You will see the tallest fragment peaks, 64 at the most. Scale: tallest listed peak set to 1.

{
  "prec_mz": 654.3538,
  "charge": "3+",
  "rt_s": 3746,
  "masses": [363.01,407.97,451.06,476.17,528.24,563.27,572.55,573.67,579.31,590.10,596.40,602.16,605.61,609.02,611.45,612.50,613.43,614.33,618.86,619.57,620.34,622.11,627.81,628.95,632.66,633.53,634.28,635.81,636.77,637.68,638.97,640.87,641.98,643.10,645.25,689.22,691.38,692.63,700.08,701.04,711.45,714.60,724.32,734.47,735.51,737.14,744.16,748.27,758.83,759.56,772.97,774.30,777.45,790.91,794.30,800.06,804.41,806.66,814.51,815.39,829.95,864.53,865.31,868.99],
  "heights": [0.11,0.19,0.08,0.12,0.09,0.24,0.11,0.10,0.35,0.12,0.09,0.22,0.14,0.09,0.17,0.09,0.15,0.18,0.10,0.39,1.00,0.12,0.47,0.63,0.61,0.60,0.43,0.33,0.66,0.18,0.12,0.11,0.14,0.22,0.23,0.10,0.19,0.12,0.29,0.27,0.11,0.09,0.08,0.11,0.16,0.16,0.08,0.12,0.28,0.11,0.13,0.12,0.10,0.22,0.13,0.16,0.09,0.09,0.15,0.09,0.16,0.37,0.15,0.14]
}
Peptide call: [+57.0215]-RPTAAFISQQLQSLESK
P(correct): 70%
Close rivals: something else (confidence 30%)
Observed mass: 1960.040 Da
Fragment matches: y4 = 476.17, y5 = 563.27, b10^2+ = 579.31, b11^2+ = 635.81, y6 = 691.38, b12^2+ = 700.08, b14^2+ = 800.06, y7 = 804.41, b7 = 814.51, b7 iso1 = 815.39, b15^2+ = 864.53

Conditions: The sample was digested using trypsin. How were the ions fragmented? By CID. Fragment masses are of low resolution, good to about 0.5 m/z.